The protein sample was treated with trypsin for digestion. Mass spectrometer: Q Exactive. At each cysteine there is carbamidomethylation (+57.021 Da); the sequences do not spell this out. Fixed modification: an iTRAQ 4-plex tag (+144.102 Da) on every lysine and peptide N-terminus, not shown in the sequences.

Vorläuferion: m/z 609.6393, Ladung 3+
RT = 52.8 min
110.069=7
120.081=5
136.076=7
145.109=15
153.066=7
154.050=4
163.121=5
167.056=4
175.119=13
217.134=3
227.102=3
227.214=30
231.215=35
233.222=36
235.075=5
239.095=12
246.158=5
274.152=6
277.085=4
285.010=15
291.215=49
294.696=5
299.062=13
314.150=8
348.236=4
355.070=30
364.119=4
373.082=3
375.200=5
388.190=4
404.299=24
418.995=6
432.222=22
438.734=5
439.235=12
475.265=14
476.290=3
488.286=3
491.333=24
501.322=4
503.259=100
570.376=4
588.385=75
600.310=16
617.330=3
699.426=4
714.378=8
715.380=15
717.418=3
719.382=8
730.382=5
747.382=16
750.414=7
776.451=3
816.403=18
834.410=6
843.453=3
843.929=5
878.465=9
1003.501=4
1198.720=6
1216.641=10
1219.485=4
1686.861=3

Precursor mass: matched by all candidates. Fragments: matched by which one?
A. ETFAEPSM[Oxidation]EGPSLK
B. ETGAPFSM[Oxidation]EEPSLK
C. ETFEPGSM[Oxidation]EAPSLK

ETGAPFSM[Oxidation]EEPSLK, choice B.

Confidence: 0.99
Peak assignments: 120.081 immonium F, 145.109 cleaved tag, 227.102 internal EP, 235.075 internal SM[Oxidation], 246.158 a1, 274.152 b1, 277.085 internal M[Oxidation]E, 291.215 y1, 294.696 y4++, 364.119 internal SM[Oxidation]E, 375.200 b2, 404.299 y2, 432.222 b3, 475.265 a4, 491.333 y3, 503.259 b4, 570.376 y4-H2O, 588.385 y4, 600.310 b5, 719.382 a6, 747.382 b6, 816.403 b7-H2O, 834.410 b7